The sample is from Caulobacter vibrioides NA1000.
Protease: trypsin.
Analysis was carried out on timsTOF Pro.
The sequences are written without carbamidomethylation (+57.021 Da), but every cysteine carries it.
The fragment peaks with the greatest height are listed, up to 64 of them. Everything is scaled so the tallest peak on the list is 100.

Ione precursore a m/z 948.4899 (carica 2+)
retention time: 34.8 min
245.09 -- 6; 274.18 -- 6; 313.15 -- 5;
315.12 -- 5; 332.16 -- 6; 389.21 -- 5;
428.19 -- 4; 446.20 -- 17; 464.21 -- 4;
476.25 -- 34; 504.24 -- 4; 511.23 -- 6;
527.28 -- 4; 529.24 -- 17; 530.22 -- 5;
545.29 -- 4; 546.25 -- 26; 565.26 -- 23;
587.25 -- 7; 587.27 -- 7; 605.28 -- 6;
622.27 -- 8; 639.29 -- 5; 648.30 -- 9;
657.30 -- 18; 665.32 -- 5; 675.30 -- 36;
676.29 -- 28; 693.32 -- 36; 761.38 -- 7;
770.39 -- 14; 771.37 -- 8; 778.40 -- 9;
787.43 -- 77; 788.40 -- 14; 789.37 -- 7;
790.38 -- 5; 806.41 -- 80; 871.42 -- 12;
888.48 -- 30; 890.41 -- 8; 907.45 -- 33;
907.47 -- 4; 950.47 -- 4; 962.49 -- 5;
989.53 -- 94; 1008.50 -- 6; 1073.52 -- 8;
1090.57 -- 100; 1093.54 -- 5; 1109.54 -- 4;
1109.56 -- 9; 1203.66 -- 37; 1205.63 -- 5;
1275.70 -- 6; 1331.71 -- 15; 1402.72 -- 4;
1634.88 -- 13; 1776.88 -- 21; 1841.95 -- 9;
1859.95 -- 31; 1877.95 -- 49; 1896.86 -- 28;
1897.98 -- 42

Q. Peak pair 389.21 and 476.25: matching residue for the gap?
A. The observed gap, 87.04, agrees with the residue mass of serine (S), 87.03.

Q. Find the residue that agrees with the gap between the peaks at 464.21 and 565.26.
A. The interval measures 101.05 and matches threonine (T), residue mass 101.05.

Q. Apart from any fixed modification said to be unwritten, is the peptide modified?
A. The answer is no.

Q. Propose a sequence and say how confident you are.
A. FNTTTGAITTTPTISDVR
Est. probability: 0.99

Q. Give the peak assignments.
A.
m/z 274.18: y2
m/z 389.21: y3
m/z 476.25: y4
m/z 787.43: y7
m/z 888.48: y8
m/z 989.53: y9
m/z 1090.57: y10
m/z 1203.66: y11
m/z 1331.71: y13
m/z 1634.88: y16
m/z 464.21: b4
m/z 565.26: b5
m/z 622.27: b6
m/z 693.32: b7
m/z 806.41: b8
m/z 907.45: b9
m/z 1008.50: b10
m/z 1109.56: b11
m/z 245.09: b2-NH3
m/z 446.20: b4-H2O
m/z 675.30: b7-H2O
m/z 676.29: b7-NH3
m/z 788.40: b8-H2O
m/z 789.37: b8-NH3
m/z 890.41: b9-NH3
m/z 1402.72: b14-H2O

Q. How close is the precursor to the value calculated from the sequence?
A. The error is +0.9 ppm, given a calculated m/z of 948.4891.

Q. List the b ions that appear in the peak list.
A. b4, b5, b6, b7, b8, b9, b10 and b11.

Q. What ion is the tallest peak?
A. m/z 1090.57 is assigned as y10, that is, the last 10 residues (TTTPTISDVR), charge 1+.